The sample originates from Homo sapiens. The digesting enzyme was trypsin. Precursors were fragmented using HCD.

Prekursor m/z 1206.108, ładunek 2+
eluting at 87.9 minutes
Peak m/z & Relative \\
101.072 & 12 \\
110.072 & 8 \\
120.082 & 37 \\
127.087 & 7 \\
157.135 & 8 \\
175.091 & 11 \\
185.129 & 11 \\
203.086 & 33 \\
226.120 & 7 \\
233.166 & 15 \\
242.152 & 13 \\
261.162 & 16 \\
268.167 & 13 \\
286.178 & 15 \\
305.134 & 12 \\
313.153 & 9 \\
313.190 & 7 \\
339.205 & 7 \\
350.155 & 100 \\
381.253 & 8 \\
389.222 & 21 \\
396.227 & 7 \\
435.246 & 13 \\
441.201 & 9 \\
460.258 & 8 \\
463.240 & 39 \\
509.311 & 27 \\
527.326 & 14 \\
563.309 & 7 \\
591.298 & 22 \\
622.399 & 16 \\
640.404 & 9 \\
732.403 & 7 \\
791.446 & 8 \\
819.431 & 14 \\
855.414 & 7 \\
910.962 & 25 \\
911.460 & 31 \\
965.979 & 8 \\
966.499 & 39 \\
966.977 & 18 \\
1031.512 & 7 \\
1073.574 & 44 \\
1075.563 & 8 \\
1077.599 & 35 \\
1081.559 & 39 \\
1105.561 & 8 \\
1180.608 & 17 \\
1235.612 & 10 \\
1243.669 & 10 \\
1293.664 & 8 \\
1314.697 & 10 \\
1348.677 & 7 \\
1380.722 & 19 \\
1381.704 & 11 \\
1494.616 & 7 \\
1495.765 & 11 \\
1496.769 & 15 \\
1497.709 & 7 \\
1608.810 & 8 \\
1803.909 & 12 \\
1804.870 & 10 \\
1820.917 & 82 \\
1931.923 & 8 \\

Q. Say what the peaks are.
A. 101.072 [imm(Q)], 120.082 [imm(F)], 175.091 [a2], 203.086 [b2], 226.120 [internal QP], 233.166 [internal FL-28], 242.152 [internal LQ], 261.162 [internal FL], 339.205 [internal LQP], 350.155 [b3], 389.222 [internal FLQ], 435.246 [a4], 441.201 [internal PDLD], 463.240 [b4], 591.298 [b5], 732.403 [y6], 819.431 [y7], 910.962 [y16(2+)], 911.460 [y16(2+)+i], 965.979 [y17-18(2+)], 966.499 [y8], 1180.608 [y10], 1380.722 [y12], 1495.765 [y13], 1496.769 [y13+i], 1608.810 [y14], 1803.909 [y16-17], 1820.917 [y16], 1931.923 [y17-17]

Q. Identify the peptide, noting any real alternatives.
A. AMFLQPDLDSLVDFSTNNQKK, 0.99

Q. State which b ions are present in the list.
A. b2, b3, b4 and b5.